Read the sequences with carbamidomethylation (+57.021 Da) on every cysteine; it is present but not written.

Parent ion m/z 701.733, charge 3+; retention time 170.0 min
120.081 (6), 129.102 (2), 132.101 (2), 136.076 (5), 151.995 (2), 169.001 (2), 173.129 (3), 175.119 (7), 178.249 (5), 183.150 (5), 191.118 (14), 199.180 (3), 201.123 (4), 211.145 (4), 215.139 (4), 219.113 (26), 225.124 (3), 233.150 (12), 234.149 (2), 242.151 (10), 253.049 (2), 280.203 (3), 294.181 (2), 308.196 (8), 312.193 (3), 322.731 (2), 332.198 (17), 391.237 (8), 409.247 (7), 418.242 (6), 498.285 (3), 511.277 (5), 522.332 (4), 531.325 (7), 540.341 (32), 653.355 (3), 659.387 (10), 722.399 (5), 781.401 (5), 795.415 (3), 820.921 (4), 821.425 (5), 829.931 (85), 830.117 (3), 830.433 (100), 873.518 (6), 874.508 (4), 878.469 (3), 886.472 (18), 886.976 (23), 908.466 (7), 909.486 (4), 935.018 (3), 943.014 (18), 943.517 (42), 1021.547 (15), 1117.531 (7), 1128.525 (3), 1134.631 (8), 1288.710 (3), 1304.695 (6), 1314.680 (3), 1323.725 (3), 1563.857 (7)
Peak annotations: 132.101 y(1), 233.150 y(2), 540.341 y(5), 242.151 b(2), 722.399 b(6), 908.466 b(8), 1021.547 b(9), 511.277 b(9)²⁺, 1134.631 b(10), 1563.857 b(14), 215.139 y(2)-H2O, 522.332 y(5)-H2O, 225.124 b(2)-NH3, 1304.695 b(12)-H2O, 294.181 int. PLT-H2O, 308.196 int. PPL, 312.193 int. PLT, 409.247 int. PPLT, 120.081 imm(F)
Peptide call: IQFPHVADLLTSIQPPLTL, 90%
PTMs: none; Theoretical neutral mass: 2102.1776 Da; Bonds covered: 8 of 18; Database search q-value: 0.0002; Protein match: Eukaryotic translation initiation factor 3 subunit K (eif-3.K, Q9XUP3); Position in protein: 222-240; Taxon: Caenorhabditis elegans; Neutral mass: 2102.177 Da; Residues the ladder does not order: I1-Q2, F3-V6, A7-D8, T11-Q14, P15-L17

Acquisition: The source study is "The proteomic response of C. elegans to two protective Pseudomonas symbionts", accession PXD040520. The biological source of the sample is Caenorhabditis elegans. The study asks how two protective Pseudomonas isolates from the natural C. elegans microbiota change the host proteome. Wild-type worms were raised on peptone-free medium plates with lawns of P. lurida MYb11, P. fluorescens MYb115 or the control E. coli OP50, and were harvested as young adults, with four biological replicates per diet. Recorded for this sample: material: whole body; genotype: wild type; treatment: Pseudomonas lurida MYb11; time: 12 h post L4 (young adult); medium: peptone-free medium plates. The digesting enzyme was trypsin. Measured on Orbitrap Fusion Lumos (HCD).